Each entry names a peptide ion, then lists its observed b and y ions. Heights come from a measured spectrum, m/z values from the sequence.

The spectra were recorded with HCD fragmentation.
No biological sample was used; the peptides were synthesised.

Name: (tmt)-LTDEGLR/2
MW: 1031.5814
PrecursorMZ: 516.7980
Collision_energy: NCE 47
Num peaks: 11
175.1190 999 y1
288.2030 50 y2
343.2543 260 b1
345.2245 440 y3
444.3019 100 b2
474.2671 579 y4
559.3289 639 b3
589.2940 30 y5
688.3715 160 b4
690.3417 60 y6
745.3929 210 b5

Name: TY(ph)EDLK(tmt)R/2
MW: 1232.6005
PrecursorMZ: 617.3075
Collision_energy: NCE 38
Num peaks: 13
175.1190 999 y1
345.0846 603 b2
380.7476 500 y4(2+)
445.2689 189 y5(2+)
474.1272 103 b3
530.2517 34 b6(2+)
532.3768 34 y2
566.7837 138 y6(2+)
589.1542 207 b4
645.4609 52 y3
702.2382 34 b5
889.5305 52 y5
1059.4961 310 b6

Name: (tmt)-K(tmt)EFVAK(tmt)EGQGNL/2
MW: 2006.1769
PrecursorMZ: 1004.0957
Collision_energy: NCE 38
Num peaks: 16
587.4281 789 b1
695.9549 739 b6(2+)
716.4707 699 b2
760.4762 999 b7(2+)
788.9869 480 b8(2+)
853.0162 709 b9(2+)
863.5391 629 b3
881.5270 320 b10(2+)
938.5484 919 b11(2+)
962.6075 679 b4
974.5468 410 y7
1033.6447 400 b5
1045.5840 549 y8
1144.6523 170 y9
1291.7208 280 y10
1420.7633 180 y11

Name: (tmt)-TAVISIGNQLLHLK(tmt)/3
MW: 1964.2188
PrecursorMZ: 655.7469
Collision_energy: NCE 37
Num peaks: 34
313.7130 599 y3(2+)
331.2179 60 b1
370.2550 110 y4(2+)
376.2757 799 y1
402.2550 120 b2
426.7971 50 y5(2+)
489.3598 929 y2
490.8264 20 y6(2+)
501.3234 360 b3
547.8478 30 y7(2+)
576.3585 50 y8(2+)
614.4075 509 b4
626.4187 999 y3
632.9006 30 y9(2+)
676.4166 50 y10(2+)
701.4395 579 b5
732.9586 40 y11(2+)
738.9404 80 b12(2+)
739.5027 519 y4
782.4928 20 y12(2+)
795.4825 40 b13(2+)
814.5236 230 b6
852.5869 180 y5
871.5450 260 b7
980.6454 20 y6
985.5880 210 b8
1094.6884 10 y7
1113.6465 240 b9
1151.7098 80 y8
1226.7306 140 b10
1264.7938 10 y9
1339.8147 130 b11
1351.8259 30 y10
1464.9099 10 y11

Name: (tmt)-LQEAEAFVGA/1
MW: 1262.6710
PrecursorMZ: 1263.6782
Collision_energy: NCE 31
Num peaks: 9
343.2543 160 b1
471.3128 180 b2
600.3555 370 b3
671.3926 290 b4
800.4351 789 b5
871.4723 929 b6
1018.5406 999 b7
1117.6091 490 b8
1174.6306 140 b9

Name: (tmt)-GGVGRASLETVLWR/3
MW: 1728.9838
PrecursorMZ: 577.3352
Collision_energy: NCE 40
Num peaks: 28
175.1190 999 y1
287.1917 40 b1
328.7057 210 b5(2+)
344.2131 80 b2
361.1983 140 y2
364.2242 20 b6(2+)
407.7403 50 b7(2+)
443.2816 250 b3
464.2823 90 b8(2+)
474.2823 180 y3
500.3030 180 b4
502.2822 30 y8(2+)
528.8036 360 b9(2+)
573.3508 160 y4
579.3275 739 b10(2+)
628.8616 509 b11(2+)
656.4041 30 b5
674.3984 480 y5
685.4037 260 b12(2+)
722.4070 60 y13(2+)
803.4410 430 y6
916.5251 180 y7
1003.5571 260 y8
1056.6000 60 b9
1074.5942 290 y9
1157.6476 60 b10
1256.7161 50 b11
1369.8000 40 b12

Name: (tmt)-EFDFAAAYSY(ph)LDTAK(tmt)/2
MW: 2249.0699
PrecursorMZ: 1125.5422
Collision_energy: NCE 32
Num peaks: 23
359.2128 360 b1
376.2757 609 y1
447.3128 240 y2
506.2812 120 b2
548.3605 809 y3
621.3082 999 b3
663.3875 200 y4
768.3766 340 b4
776.4716 130 y5
839.4137 460 b5
910.4508 490 b6
981.4879 420 b7
1019.5012 90 y6
1106.5332 310 y7
1144.5513 220 b8
1231.5833 90 b9
1269.5966 210 y8
1340.6337 240 y9
1411.6708 200 y10
1482.7079 110 y11
1629.7764 260 y12
1702.7239 150 b12
1891.8717 50 y14

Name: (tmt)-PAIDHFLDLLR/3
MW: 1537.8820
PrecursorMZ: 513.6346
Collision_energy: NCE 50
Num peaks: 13
175.1190 574 y1
288.2030 74 y2
327.2230 37 b1
382.2186 130 b5(2+)
398.2601 759 b2
401.2871 444 y3
511.3441 240 b3
516.3140 130 y4
626.3711 999 b4
629.3981 166 y5
763.4300 37 b5
776.4665 92 y6
913.5254 19 y7

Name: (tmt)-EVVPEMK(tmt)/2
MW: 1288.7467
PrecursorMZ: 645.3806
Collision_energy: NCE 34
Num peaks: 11
359.2128 440 b1
367.2094 20 y4(2+)
376.2757 180 y1
458.2812 649 b2
507.3162 210 y2
557.3496 859 b3
733.4116 999 y4
783.4450 80 b5
832.4800 170 y5
914.4855 30 b6
931.5484 100 y6

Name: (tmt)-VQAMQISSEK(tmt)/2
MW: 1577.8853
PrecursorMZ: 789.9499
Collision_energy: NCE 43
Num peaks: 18
329.2386 899 b1
376.2757 480 y1
457.2972 999 b2
505.3183 150 y2
528.3343 659 b3
592.3503 230 y3
659.3748 430 b4
679.3824 420 y4
787.4333 500 b5
792.4664 190 y5
900.5175 100 b6
920.5250 90 y6
987.5494 50 b7
1051.5656 60 y7
1074.5815 20 b8
1122.6027 60 y8
1203.6241 20 b9
1250.6613 40 y9

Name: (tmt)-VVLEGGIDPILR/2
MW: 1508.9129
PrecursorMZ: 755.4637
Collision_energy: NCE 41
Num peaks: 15
175.1190 240 y1
288.2030 40 y2
329.2386 310 b1
428.3070 240 b2
498.3398 999 y4
541.3911 110 b3
670.4337 90 b4
727.4551 40 b5
784.4766 110 b6
840.4938 40 y8
897.5607 20 b7
969.5364 20 y9
1012.5876 140 b8
1082.6205 20 y10
1181.6888 30 y11

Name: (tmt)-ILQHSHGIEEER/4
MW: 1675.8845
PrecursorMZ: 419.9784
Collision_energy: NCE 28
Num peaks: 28
175.1190 200 y1
304.1616 360 y2
315.8538 270 b6(3+)
334.8609 150 b7(3+)
338.1690 30 y5(2+)
343.2543 350 b1
361.2315 70 b4(2+)
365.1722 50 y9(3+)
372.5556 40 b8(3+)
404.7476 40 b5(2+)
415.5698 90 b9(3+)
433.2041 400 y3
435.2092 60 y7(2+)
456.3383 310 b2
473.2770 140 b6(2+)
478.7253 100 y8(2+)
501.7878 999 b7(2+)
547.2547 190 y9(2+)
558.3298 140 b8(2+)
562.2467 959 y4
584.3969 210 b3
622.8511 70 b9(2+)
675.3308 50 y5
721.4558 70 b4
732.3522 130 y6
808.4879 90 b5
869.4112 50 y7
956.4432 30 y8

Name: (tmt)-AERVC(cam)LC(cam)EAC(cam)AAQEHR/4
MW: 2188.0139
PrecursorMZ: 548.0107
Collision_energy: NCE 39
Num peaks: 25
156.5926 30 y2(2+)
175.1190 200 y1
285.1432 20 y4(2+)
312.1779 290 y2
320.6617 40 y5(2+)
356.1803 20 y6(2+)
423.2287 100 b5(2+)
430.2499 10 b2
436.1956 20 y7(2+)
441.2205 160 y3
479.7707 200 b6(2+)
535.2307 20 y13(3+)
559.7860 400 b7(2+)
569.2791 320 y4
624.3073 999 b8(2+)
640.3162 350 y5
659.8259 589 b9(2+)
711.3533 220 y6
739.8412 320 b10(2+)
775.3598 110 b11(2+)
810.8784 40 b12(2+)
871.3839 80 y7
942.4210 20 y8
1247.6074 10 b8
1318.6445 10 b9